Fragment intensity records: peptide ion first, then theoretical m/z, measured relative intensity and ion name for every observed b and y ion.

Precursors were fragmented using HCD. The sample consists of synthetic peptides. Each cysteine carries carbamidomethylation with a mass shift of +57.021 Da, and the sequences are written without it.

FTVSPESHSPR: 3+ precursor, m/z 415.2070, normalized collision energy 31
- (405.1987, 100) <y7^2>
- (448.7147, 59) <y8^2>
- (809.3900, 35) <y7>
- (583.2947, 34) <y5>
- (712.3373, 19) <y6>
- (896.4221, 19) <y8>
- (359.2037, 16) <y3>
- (496.2627, 13) <y4>
- (249.1234, 12) <b2>
- (292.1510, 7) <y5^2>
- (272.1717, 7) <y2>
- (356.6723, 5) <y6^2>
- (175.1190, 5) <y1>
- (498.2489, 5) <y9^2>
- (548.7727, 4) <y10^2>
- (248.6350, 3) <y4^2>
- (661.3192, 1) <b6>

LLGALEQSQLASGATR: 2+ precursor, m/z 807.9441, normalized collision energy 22
- (1147.5702, 100) <y11>
- (694.8600, 98) <y14^2>
- (491.2572, 94) <y5>
- (890.4690, 90) <y9>
- (562.2944, 87) <y6>
- (1018.5276, 83) <y10>
- (355.2340, 67) <b4>
- (675.3784, 50) <y7>
- (468.3181, 47) <b5>
- (404.2252, 45) <y4>
- (1260.6543, 45) <y12>
- (597.3607, 43) <b6>
- (803.4370, 43) <y8>
- (1124.6310, 38) <b11>
- (725.4192, 34) <b7>
- (1053.5939, 31) <b10>
- (1388.7129, 28) <y14>
- (276.1666, 27) <y2>
- (940.5098, 25) <b9>
- (751.4021, 21) <y15^2>
- (812.4512, 20) <b8>
- (227.1754, 17) <b2>
- (175.1190, 17) <y1>
- (284.1969, 15) <b3>
- (1211.6631, 14) <b12>
- (630.8307, 11) <y12^2>
- (1339.7216, 11) <b14>
- (347.2037, 10) <y3>
- (666.3493, 9) <y13^2>
- (1440.7693, 8) <b15>
- (1331.6914, 5) <y13>
- (1268.6844, 4) <b13>

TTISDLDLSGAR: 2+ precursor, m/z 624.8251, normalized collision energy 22
- (933.4636, 100) <y9>
- (523.7775, 59) <y10^2>
- (618.3206, 53) <y6>
- (1046.5476, 52) <y10>
- (203.1026, 52) <b2>
- (846.4316, 33) <y8>
- (731.4046, 26) <y7>
- (390.2096, 20) <y4>
- (503.2936, 19) <y5>
- (518.2457, 18) <b5>
- (574.3013, 17) <y11^2>
- (403.2187, 13) <b4>
- (303.1775, 13) <y3>
- (316.1867, 12) <b3>
- (631.3297, 9) <b6>
- (859.4407, 6) <b8>
- (175.1190, 4) <y1>

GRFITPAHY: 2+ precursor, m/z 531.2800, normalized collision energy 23
- (440.7430, 100) <b8^2>
- (743.4199, 28) <b7>
- (319.1401, 25) <y2>
- (487.2299, 9) <y4>
- (575.3300, 9) <b5>
- (182.0812, 3) <y1>
- (474.2823, 2) <b4>
- (588.2776, 2) <y5>
- (214.1299, 2) <b2>
- (848.4301, 2) <y7>
- (390.1772, 1) <y3>
- (372.2136, 1) <b7^2>
- (336.6950, 1) <b6^2>
- (361.1983, 1) <b3>
- (701.3617, 1) <y6>
- (672.3828, 1) <b6>
- (424.7187, 1) <y7^2>
- (288.1686, 1) <b5^2>

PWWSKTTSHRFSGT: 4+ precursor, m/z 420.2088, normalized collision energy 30
- (120.0655, 100) <y1>
- (284.1393, 89) <b2>
- (520.2565, 46) <b13^3>
- (567.2885, 36) <y5>
- (604.8046, 30) <y11^2>
- (497.2411, 28) <y9^2>
- (423.2159, 28) <b10^3>
- (791.3795, 21) <y7>
- (470.2187, 20) <b3>
- (704.3475, 18) <y6>
- (697.8442, 17) <y12^2>
- (892.4272, 14) <y8>
- (446.7172, 13) <y8^2>
- (396.1934, 13) <y7^2>
- (501.2494, 13) <b12^3>
- (557.2507, 11) <b4>
- (177.0870, 10) <y2>
- (561.2885, 10) <y10^2>
- (685.3456, 7) <b5>
- (444.2242, 7) <b7^2>
- (352.6774, 7) <y6^2>
- (993.4749, 6) <y9>

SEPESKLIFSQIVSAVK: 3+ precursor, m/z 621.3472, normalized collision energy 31
- (831.4935, 100) <y8>
- (503.3188, 95) <y5>
- (404.2504, 72) <y4>
- (978.5618, 65) <y9>
- (616.4028, 64) <y6>
- (147.1128, 50) <y1>
- (1091.6459, 41) <y10>
- (246.1812, 31) <y2>
- (314.1347, 29) <b3>
- (744.4614, 26) <y7>
- (217.0819, 26) <b2>
- (317.2183, 18) <y3>
- (771.3883, 17) <b7>
- (884.4724, 10) <b8>
- (516.2740, 8) <b9^2>
- (1031.5408, 7) <b9>
- (623.8193, 7) <b11^2>
- (159.1128, 6) <y3^2>
- (416.2504, 5) <y8^2>
- (530.2093, 4) <b5>
- (680.3614, 4) <b12^2>
- (308.7050, 4) <y6^2>
- (1246.6313, 4) <b11>
- (252.1630, 3) <y5^2>
- (489.7846, 3) <y9^2>